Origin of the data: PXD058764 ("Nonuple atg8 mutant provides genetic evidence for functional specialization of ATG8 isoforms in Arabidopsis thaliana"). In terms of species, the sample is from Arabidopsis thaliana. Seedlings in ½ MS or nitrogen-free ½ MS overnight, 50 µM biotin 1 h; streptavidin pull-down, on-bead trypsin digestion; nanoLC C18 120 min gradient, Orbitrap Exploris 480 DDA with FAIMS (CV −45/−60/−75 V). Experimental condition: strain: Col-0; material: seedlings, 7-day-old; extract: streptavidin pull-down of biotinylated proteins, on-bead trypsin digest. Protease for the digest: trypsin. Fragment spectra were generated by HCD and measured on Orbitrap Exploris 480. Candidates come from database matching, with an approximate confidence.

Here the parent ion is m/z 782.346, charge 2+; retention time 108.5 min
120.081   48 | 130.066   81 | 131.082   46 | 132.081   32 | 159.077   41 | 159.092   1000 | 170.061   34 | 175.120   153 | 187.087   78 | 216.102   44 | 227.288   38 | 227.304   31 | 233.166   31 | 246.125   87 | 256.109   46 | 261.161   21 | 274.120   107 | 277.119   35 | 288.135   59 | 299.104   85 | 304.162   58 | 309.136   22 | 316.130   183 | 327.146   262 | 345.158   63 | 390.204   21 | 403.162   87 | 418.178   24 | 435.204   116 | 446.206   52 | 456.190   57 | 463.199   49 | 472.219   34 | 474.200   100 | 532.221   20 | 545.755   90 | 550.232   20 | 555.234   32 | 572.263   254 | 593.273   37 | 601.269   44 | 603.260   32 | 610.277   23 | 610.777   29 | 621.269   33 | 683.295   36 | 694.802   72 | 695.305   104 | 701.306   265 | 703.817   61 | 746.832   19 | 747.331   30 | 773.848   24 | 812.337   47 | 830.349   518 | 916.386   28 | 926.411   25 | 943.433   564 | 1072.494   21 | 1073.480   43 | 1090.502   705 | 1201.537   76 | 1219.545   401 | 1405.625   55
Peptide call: ASWEFLEEHMER, probability 99%
Modified residues: none
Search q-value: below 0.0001
Source protein: Acetyl-CoA carboxylase 1 (ACC1, Q38970)
Protein's organism: Arabidopsis thaliana
Measured neutral mass: 1562.677 Da
Cleavage: one end was not made by the enzyme
Stretches of unproven order: none
Annotated peaks:
120.081   48 [Imm-F] | 130.066   81 [unknown] | 131.082   46 [a2] | 132.081   32 [unknown] | 159.077   41 [b2] | 159.092   1000 [Imm-W] | 170.061   34 [unknown] | 175.120   153 [y1] | 187.087   78 [unknown] | 216.102   44 [unknown] | 227.288   38 [unknown] | 227.304   31 [unknown] | 233.166   31 [internal FL-CO] | 246.125   87 [internal SW-CO] | 256.109   46 [internal SW-H2O] | 261.161   21 [internal FL] | 274.120   107 [internal SW] | 277.119   35 [internal EF] | 288.135   59 [internal WE-CO] | 299.104   85 [unknown] | 304.162   58 [y2] | 309.136   22 [unknown] | 316.130   183 [internal WE] | 327.146   262 [b3-H2O] | 345.158   63 [b3] | 390.204   21 [internal EFL] | 403.162   87 [internal SWE] | 418.178   24 [y3-NH3] | 435.204   116 [y3] | 446.206   52 [a4] | 456.190   57 [b4-H2O] | 463.199   49 [internal WEF] | 472.219   34 [y7^2] | 474.200   100 [b4] | 532.221   20 [unknown] | 545.755   90 [y8^2] | 550.232   20 [internal SWEF] | 555.234   32 [y4-NH3] | 572.263   254 [y4] | 593.273   37 [a5] | 601.269   44 [y9-H2O^2] | 603.260   32 [b5-H2O] | 610.277   23 [y9^2] | 610.777   29 [y9^2+i] | 621.269   33 [b5] | 683.295   36 [y5-H2O] | 694.802   72 [y10-NH3^2] | 695.305   104 [y10-NH3^2+i] | 701.306   265 [y5] | 703.817   61 [unknown] | 746.832   19 [y11^2] | 747.331   30 [y11^2+i] | 773.848   24 [unknown] | 812.337   47 [y6-H2O] | 830.349   518 [y6] | 916.386   28 [unknown] | 926.411   25 [y7-NH3] | 943.433   564 [y7] | 1072.494   21 [y8-H2O] | 1073.480   43 [y8-NH3] | 1090.502   705 [y8] | 1201.537   76 [y9-H2O] | 1219.545   401 [y9] | 1405.625   55 [y10]